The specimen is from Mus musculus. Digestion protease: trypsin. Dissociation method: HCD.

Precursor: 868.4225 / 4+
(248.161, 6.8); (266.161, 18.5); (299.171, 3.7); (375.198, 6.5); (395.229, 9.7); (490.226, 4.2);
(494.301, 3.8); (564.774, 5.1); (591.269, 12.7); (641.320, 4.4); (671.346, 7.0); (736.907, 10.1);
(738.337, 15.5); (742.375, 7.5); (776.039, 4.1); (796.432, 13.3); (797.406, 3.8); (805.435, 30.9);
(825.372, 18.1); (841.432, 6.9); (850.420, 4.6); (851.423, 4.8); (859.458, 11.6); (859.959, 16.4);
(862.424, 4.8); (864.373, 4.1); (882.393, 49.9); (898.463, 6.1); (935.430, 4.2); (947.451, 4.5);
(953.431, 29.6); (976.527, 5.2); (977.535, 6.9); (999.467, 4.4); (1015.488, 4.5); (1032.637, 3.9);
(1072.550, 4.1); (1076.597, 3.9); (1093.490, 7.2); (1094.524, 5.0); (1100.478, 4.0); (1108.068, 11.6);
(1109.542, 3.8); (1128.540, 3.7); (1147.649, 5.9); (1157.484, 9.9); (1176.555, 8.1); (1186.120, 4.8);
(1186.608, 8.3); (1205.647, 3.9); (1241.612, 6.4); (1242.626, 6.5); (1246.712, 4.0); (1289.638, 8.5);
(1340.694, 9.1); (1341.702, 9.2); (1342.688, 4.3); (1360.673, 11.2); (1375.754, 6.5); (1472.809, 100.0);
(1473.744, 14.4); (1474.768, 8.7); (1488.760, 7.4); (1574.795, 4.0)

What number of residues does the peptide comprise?
The peptide has 34 residues.

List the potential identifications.
ANLEAFTADKDIAITSDKPAAAVGM[+15.9949]AGSFTDAER (99%)

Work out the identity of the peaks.
b3 = 299.171 | y3 = 375.198 | y4 = 490.226 | y5 = 591.269 | y6 = 738.337 | y7 = 825.372 | y8-H2O = 864.373 | y8 = 882.393 | y9-H2O = 935.430 | y9 = 953.431 | y20(2+) = 999.467 | b21(2+) = 1072.550 | y11-CH4SO = 1093.490 | y10 = 1100.478 | b22(2+) = 1108.068 | y11 = 1157.484 | b11 = 1176.555 | b24(2+) = 1186.120 | b12 = 1289.638 | b13-H2O = 1342.688 | b13 = 1360.673 | b14 = 1473.744 | b15 = 1574.795

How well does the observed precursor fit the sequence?
The error is -1.8 ppm relative to the theoretical m/z of 868.4241.

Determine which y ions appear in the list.
y3, y4, y5, y6, y7, y8, y9, y10, y11 and y20.